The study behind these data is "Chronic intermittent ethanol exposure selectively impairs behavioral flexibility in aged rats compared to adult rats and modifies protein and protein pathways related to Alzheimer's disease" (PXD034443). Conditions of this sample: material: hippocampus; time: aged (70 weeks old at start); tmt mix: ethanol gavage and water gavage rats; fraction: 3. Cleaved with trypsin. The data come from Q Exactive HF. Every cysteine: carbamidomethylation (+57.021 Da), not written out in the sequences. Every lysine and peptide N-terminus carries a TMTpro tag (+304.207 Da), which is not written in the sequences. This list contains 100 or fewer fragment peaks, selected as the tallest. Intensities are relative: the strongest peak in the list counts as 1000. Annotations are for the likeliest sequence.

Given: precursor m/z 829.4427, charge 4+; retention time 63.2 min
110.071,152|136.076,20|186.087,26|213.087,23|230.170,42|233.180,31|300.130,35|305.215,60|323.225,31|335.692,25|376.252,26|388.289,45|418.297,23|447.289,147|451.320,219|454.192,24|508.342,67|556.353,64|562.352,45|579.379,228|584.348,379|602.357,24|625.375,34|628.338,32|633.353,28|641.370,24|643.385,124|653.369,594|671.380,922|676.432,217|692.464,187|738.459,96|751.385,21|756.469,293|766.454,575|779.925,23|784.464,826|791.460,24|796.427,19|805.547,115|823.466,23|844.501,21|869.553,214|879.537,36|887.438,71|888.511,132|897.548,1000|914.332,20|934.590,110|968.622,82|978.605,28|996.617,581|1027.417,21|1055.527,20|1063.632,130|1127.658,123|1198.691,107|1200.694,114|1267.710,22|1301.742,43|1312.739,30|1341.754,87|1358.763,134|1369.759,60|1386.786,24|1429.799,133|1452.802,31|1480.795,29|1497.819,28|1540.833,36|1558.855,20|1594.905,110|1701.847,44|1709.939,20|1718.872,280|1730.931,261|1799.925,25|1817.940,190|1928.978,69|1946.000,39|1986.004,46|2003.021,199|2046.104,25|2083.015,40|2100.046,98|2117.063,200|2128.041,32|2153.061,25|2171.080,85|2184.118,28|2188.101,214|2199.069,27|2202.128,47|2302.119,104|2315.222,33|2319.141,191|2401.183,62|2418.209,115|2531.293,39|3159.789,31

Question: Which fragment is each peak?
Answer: 451.320 -> y1; 579.379 -> y2; 692.464 -> y3; 805.547 -> y4; 934.590 -> y5; 1063.632 -> y6; 1200.694 -> y7; 1301.742 -> y8; 1358.763 -> y9; 1429.799 -> y10; 1558.855 -> y11; 779.925 -> y11(2+); 1718.872 -> y12; 1817.940 -> y13; 1946.000 -> y14; 2003.021 -> y15; 2117.063 -> y16; 2188.101 -> y17; 2319.141 -> y18; 2418.209 -> y19; 2531.293 -> y20; 376.252 -> b1; 447.289 -> b2; 584.348 -> b3; 671.380 -> b4; 784.464 -> b5; 897.548 -> b6; 996.617 -> b7; 1127.658 -> b8; 1198.691 -> b9; 1312.739 -> b10; 1369.759 -> b11; 1497.819 -> b12; 751.385 -> b19(3+); 562.352 -> y2-NH3; 1540.833 -> y11-H2O; 1701.847 -> y12-NH3; 1799.925 -> y13-H2O; 1928.978 -> y14-NH3; 1986.004 -> y15-NH3; 2100.046 -> y16-NH3; 2171.080 -> y17-NH3; 2302.119 -> y18-NH3; 2401.183 -> y19-NH3; 653.369 -> b4-H2O; 766.454 -> b5-H2O; 879.537 -> b6-H2O; 978.605 -> b7-H2O; 1480.795 -> b12-NH3; 556.353 -> a3; 643.385 -> a4; 756.469 -> a5; 869.553 -> a6; 968.622 -> a7; 186.087 -> int. AN; 300.130 -> int. NGQ; 110.071 -> Imm-H; 305.215 -> cleaved tag

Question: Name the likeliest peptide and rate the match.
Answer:
1) AAHSIIVMANGQVCEAGTHEELLQK: 99%

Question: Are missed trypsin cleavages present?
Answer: None were missed.

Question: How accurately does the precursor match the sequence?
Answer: Calculated m/z: 829.4425; error: +0.3 ppm.

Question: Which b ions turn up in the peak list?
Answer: b1, b2, b3, b4, b5, b6, b7, b8, b9, b10, b11, b12 and b19.

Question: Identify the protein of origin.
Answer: Mitochondrial potassium channel ATP-binding subunit (Abcb8, Q5RKI8), residues 657 to 681.